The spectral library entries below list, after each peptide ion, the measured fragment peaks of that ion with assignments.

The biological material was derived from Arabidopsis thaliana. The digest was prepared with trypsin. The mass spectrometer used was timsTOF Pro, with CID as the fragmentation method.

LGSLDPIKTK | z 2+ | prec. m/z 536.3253
309.169	4	?
339.242	6	int(PIK)
343.191	5	?
373.179	5	int(GSLD)
376.259	8	y3
419.243	5	?
422.247	9	?
433.753	5	?
441.294	5	?
443.285	5	?
451.769	5	?
470.231	7	?
470.251	5	?
486.261	7	b5
486.320	7	?
489.350	12	y4
527.825	18	prec-NH3 2+
555.341	6	?
568.393	11	y5-H2O
569.241	5	?
583.328	9	b6
586.374	7	?
586.401	81	y5
587.432	6	?
603.406	14	?
685.403	9	?
701.432	43	y6
701.476	18	?
744.455	5	?
772.468	7	?
813.463	6	?
814.515	8	y7
814.542	5	?
888.530	6	?
901.551	22	y8
901.622	5	?
925.540	6	b9
940.569	18	y9-H2O
940.593	6	?
958.573	100	y9
ID confidence: secure, 99%

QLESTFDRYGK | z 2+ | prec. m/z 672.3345
225.131	2	?
326.170	2	?
371.195	2	b3
413.217	2	?
428.264	2	?
444.229	2	?
463.766	2	?
487.748	3	?
523.284	2	?
523.298	5	y4
523.321	2	?
524.226	2	?
524.262	2	?
542.318	2	?
542.756	4	y9-H2O 2+
554.347	3	?
590.286	2	b10-H2O 2+
599.786	2	y10-NH3 2+
605.809	2	?
638.334	6	y5
640.327	2	?
641.442	2	?
646.817	2	?
655.338	8	?
656.931	3	?
663.333	42	prec-H2O 2+
663.360	2	?
754.421	2	?
768.407	2	?
785.405	7	y6
886.457	4	y7
887.485	2	?
956.448	2	y8-NH3
973.484	12	y8
1071.597	2	?
1102.528	12	y9
1103.571	2	?
1215.659	2	?
1325.659	100	?
1343.692	44	?
ID confidence: secure, 99%